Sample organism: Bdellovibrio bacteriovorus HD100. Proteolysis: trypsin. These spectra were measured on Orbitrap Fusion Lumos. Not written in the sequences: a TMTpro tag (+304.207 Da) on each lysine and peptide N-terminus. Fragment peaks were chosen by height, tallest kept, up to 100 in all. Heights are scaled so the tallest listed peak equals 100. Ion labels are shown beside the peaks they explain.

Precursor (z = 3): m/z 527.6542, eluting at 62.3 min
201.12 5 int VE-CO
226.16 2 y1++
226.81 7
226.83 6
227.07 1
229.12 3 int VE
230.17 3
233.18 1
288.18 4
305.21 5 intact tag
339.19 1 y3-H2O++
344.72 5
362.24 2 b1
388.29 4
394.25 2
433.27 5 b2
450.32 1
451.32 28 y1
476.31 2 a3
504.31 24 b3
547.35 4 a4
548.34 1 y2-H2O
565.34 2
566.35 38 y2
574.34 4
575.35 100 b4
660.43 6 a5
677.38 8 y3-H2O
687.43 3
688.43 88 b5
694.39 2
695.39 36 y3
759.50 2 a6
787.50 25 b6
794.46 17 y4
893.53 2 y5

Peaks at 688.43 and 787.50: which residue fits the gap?
That is a gap of 99.07, so it matches valine (V) (residue mass 99.07).

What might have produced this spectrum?
GAAALVVEDK [very strong, 99%]